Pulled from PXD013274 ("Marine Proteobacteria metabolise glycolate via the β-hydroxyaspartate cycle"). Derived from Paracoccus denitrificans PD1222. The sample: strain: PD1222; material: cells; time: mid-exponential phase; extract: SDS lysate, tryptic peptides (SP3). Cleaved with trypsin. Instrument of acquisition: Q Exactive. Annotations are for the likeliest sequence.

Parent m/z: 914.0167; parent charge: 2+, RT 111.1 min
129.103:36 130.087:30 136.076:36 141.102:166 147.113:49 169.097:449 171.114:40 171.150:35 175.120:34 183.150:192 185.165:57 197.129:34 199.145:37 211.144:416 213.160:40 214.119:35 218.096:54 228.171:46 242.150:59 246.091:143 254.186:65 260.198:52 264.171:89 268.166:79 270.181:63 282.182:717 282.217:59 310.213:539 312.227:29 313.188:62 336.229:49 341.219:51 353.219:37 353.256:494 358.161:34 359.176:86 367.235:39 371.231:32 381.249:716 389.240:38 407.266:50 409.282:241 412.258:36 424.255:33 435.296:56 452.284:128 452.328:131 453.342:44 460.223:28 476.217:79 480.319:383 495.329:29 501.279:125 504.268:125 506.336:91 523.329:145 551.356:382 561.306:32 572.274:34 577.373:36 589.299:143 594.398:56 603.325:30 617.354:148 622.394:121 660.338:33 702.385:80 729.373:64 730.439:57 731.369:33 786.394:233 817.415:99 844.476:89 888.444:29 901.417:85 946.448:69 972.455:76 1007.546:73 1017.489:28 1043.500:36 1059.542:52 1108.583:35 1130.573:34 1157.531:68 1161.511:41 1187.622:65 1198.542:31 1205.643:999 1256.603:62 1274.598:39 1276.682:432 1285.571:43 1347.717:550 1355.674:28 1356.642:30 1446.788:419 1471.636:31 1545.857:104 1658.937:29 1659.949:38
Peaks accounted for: y1 +K = 147.113, y2 +L = 260.198, y3 +E = 389.240, y4 +D = 504.268, y5 +I = 617.354, y6 +I = 730.439, y7 +N = 844.476, y8 +Y = 1007.546, y9 +T = 1108.583, y10 +P = 1205.643, y10^2+ = 603.325, y11 +A = 1276.682, y12 +A = 1347.717, y13 +V = 1446.788, y14 +V = 1545.857, y15 +L = 1658.937, b2 +AP = 169.097, b3 +L = 282.182, b4 +V = 381.249, b5 +V = 480.319, b6 +A = 551.356, b7 +A = 622.394, y1-18 = 129.103, y1-17 = 130.087, y3-18 = 371.231, b3-18 = 264.171, a2 = 141.102, a3 = 254.186, a4 = 353.256, a5 = 452.328, a7 = 594.398, int(VA) = 171.114, int(VV-28) = 171.150, int(PL-28) = 183.150, int(LV-28) = 185.165, int(VV) = 199.145, int(PL) = 211.144, int(LV) = 213.160, int(VAA) = 242.150, int(VVA) = 270.181, int(PLV) = 310.213, int(LVV) = 312.227, int(NII) = 341.219, int(IDE) = 358.161, int(PLVV) = 409.282, int(PTYN) = 476.217, int(PTYNI) = 589.299, int(PTYNII) = 702.385, imm Y = 136.076, y15 isotope = 1659.949
Sequences that fit: {"APLVVAAPTYNIIDELK": "very strong"}
PTMs: none; Chemical formula: C85H139N19O25; Monoisotopic mass: 1826.0190 Da; Precursor mass error: -0.1 ppm; Matched intensity: 76%; Order not fixed by the main ion series: A1-P2
Apparently also in the isolation window: NMITGAAQMDGAILVVNAADGPMPQTR, charge 3, m/z 914.78; its peaks: y1 = 175.120, b2 = 246.091, b3 = 359.176, b4 = 460.223, y4 = 501.279, y6 = 729.373, y7 = 786.394, y8 = 901.417, y9 = 972.455, y10 = 1043.500, b12 = 1161.511, y12 = 1256.603, y13 = 1355.674